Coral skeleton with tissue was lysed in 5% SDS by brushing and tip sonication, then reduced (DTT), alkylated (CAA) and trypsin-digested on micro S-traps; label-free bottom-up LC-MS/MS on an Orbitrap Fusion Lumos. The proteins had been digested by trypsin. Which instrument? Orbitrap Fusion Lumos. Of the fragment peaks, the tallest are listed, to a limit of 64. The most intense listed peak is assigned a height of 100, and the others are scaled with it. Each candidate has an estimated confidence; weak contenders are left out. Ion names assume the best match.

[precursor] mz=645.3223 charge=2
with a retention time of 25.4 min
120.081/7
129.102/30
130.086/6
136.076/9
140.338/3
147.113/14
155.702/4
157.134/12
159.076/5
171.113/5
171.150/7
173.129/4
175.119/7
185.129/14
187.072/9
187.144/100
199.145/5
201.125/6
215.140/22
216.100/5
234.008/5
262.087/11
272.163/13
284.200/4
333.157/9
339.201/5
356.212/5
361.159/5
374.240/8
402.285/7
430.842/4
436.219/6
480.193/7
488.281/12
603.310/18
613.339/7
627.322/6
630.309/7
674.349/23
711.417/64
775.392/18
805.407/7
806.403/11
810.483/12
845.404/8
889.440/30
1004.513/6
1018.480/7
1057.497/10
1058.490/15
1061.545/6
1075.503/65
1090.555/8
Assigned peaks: y1-H2O+ = 129.10; y1-NH3+ = 130.09; y1+ = 147.11; int. GE-CO = 159.08; int. LG = 171.11; int. GE = 187.07; a2+ = 187.14; b2+ = 215.14; int. NT = 216.10; b3+ = 272.16; y4+ = 374.24; y9-H2O++ = 436.22; y5+ = 488.28; y6+ = 603.31; y7+ = 674.35; y8+ = 775.39; y9+ = 889.44; y10+ = 1018.48; y11-H2O+ = 1057.50; y11+ = 1075.50
ID: TLGENTADNGGLK
Match confidence: 99%
Modified residues: none
Monoisotopic mass: 1288.6259 Da
Precursor error: +3.2 ppm
Share of listed intensity explained: 58%
Backbone bonds with an ion: 9 of 12
Order taken from the database: T1-L2, G10-L12